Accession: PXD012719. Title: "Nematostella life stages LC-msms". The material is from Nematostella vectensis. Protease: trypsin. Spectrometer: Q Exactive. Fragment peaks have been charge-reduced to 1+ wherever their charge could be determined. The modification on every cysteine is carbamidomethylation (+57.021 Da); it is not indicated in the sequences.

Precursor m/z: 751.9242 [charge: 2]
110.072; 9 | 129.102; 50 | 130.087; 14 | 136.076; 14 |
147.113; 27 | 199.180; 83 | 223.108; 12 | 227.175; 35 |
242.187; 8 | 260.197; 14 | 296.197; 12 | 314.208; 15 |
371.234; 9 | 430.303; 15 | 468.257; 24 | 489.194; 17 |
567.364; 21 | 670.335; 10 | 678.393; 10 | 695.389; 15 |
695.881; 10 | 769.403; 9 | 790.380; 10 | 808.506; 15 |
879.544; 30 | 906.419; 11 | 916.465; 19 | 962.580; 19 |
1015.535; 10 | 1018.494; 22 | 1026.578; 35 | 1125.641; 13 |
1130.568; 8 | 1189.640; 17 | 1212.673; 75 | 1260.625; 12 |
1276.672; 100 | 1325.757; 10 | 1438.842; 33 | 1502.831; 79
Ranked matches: {"IISYM[Oxidation]AIQHGLIK": "99%"}
Chemical formula: C69H115N17O18S | Calculated mass: 1501.8327 Da | Mass error: +0.8 ppm | Matched intensity: 70% | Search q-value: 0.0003 | Organism: Nematostella vectensis | Observed mass: 1501.834 Da
Identified fragments:
110.07	immonium H
129.10	y1-H2O
130.09	y1-NH3
136.08	immonium Y
147.11	y1
199.18	a2
227.18	b2
242.19	y2-H2O
260.20	y2
296.20	b3-H2O
314.21	b3
430.30	y4
567.36	y5
678.39	y6-NH3
695.39	y12++
808.51	y7
879.54	y8
962.58	y9-CH4SO
1026.58	y9
1125.64	y10-CH4SO
1130.57	b10
1189.64	y10
1212.67	y11-CH4SO
1276.67	y11
1325.76	y12-CH4SO